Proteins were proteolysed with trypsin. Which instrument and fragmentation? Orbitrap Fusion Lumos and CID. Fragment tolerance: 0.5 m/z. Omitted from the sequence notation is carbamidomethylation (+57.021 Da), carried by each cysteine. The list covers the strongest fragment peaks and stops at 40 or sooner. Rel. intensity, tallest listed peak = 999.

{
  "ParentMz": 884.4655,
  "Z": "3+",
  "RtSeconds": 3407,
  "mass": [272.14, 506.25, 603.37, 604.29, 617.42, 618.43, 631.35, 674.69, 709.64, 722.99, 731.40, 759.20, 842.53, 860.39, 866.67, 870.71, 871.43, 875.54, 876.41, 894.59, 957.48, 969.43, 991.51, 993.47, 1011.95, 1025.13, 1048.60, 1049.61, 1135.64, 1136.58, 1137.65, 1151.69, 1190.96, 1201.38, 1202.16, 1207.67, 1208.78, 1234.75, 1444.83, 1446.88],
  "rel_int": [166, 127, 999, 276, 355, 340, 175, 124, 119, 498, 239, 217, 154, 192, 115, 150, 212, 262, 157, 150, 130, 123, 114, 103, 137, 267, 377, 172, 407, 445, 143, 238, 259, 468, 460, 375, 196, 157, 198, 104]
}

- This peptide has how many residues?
  Length: 23 residues.

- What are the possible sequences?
  HIWTKDELLAPLVSGMEQPPHPR (prob. 0.99)

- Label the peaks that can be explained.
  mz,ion
603.37,y5
722.99,y13²⁺
1201.38,y21²⁺
1136.58,b9
1135.64,y10
1048.60,y9
1207.67,b10
604.29,y5+i
1025.13,b18²⁺
1190.96,b21²⁺
731.40,y6
759.20,b13²⁺
871.43,y16²⁺
1444.83,y13
1208.78,b10+i
860.39,y7
1049.61,y9+i
272.14,y2
1234.75,y11
842.53,y7-H2O
1137.65,b9+i
506.25,y4
674.69,y12²⁺
709.64,b12²⁺
991.51,y8
993.47,y18²⁺

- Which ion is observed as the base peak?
  You are looking at y5 at m/z 603.37, which corresponds to the last 5 residues (PPHPR), charge 1+.

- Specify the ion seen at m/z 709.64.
  The peak at m/z 709.64 is assigned to b12²⁺, which represents the first 12 residues (HIWTKDELLAPL), charge 2+.

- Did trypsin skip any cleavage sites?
  Number missed: 1, directly after K5.